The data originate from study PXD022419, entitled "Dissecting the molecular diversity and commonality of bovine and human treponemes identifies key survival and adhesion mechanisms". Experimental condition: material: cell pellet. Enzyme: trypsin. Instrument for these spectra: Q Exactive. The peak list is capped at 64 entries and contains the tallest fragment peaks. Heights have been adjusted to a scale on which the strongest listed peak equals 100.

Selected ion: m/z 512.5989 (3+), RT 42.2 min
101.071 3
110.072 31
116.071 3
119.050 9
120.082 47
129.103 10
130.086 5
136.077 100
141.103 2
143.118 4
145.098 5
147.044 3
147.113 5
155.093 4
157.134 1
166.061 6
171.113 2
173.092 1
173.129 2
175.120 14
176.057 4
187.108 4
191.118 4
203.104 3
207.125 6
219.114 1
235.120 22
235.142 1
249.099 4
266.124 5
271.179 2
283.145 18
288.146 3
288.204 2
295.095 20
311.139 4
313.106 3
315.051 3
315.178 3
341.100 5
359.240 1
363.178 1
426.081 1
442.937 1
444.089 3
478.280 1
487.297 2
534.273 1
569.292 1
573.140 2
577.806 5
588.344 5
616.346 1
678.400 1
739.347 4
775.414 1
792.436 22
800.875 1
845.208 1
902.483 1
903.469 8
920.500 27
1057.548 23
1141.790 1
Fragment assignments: y1+ = 175.120 | y2+ = 288.204 | y3+ = 359.240 | y4+ = 487.297 | y5+ = 588.344 | y7+ = 792.436 | y8+ = 920.500 | y9+ = 1057.548 | y10++ = 577.806 | b2+ = 311.139 | y2-NH3+ = 271.179 | y7-NH3+ = 775.414 | y8-H2O+ = 902.483 | y8-NH3+ = 903.469 | y10-NH3++ = 569.292 | a2+ = 283.145 | FA-CO internal = 191.118 | PH-CO internal = 207.125 | FA internal = 219.114 | PH internal = 235.120 | HQ internal = 266.124 | PHQ internal = 363.178 | immonium Q = 101.071 | immonium H = 110.072 | immonium F = 120.082 | immonium Y = 136.077
Rank 1: YFAPHQGFTQALR - 99%
PTMs: none | Precursor mass error: +4.4 ppm | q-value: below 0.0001 | Neutral mass: 1534.775 Da | Order taken from the database: Y1-F2, G7-F8